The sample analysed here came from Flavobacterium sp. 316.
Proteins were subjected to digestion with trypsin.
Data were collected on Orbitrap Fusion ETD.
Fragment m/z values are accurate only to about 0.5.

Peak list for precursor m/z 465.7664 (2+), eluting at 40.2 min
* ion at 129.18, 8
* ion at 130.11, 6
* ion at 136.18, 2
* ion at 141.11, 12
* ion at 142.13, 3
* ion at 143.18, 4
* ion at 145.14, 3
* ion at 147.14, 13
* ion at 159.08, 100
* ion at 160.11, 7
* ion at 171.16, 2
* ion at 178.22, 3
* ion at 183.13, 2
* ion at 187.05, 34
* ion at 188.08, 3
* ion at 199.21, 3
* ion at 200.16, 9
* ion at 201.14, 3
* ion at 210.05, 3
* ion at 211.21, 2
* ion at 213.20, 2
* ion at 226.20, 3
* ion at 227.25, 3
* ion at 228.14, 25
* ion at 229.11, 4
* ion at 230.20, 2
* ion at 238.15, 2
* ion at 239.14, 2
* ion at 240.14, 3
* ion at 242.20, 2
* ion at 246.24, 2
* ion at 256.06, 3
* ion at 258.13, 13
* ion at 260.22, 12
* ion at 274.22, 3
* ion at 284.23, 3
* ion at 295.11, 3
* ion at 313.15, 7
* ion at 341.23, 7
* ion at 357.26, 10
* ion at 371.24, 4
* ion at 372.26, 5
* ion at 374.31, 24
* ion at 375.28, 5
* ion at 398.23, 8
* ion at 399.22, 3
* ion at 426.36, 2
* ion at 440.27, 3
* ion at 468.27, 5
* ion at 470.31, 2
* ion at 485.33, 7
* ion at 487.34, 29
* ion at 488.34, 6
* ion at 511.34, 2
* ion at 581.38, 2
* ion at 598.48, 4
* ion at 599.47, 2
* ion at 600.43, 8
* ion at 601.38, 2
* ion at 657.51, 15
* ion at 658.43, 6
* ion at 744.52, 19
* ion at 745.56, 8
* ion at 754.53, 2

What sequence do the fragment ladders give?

For precursor m/z 465.7664 and charge 2+: neutral mass 929.518 Da.

y series (read from the C-terminus; start 19.018, water plus a proton):
y1 147.14: +128.12 = K/Q
y2 260.22: +113.08 = L/I
y3 374.31: +114.09 = N
y4 487.34: +113.03 = L/I
y5 600.43: +113.09 = L/I
y6 657.51: +57.08 = G
y7 744.52: +87.01 = S
Last y ion to whole peptide (MH+): 186.01 = a gap (could be W, or A + D, or E + G, or S + V, in either order)

b ions read from the N-terminal end; the starting point is a proton (1.007):
b 187.05: +186.04 = a gap (could be W, or A + D, or E + G, or S + V, in either order)
b 274.22: +87.17 = S

These steps get as far as {186.04}SGLLNL(K/Q), leaving the gaps open. L stands for leucine or isoleucine, which have the same mass.

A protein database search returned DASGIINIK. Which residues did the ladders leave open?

- DA: calculated 186.064, observed 186.04
Peptide mass: 929.518 Da (calculated).

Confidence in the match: 99%
What each peak is: 147.14: y1; 260.22: y2; 374.31: y3; 487.34: y4; 600.43: y5; 657.51: y6; 744.52: y7; 187.05: b2; 274.22: b3; 129.18: y1-H2O; 242.20: y2-H2O; 357.26: y3-NH3; 470.31: y4-NH3; 256.06: b3-H2O; 313.15: b4-H2O; 159.08: a2; 375.28: y3 isotope; 488.34: y4 isotope; 601.38: y5 isotope; 658.43: y6 isotope; 745.56: y7 isotope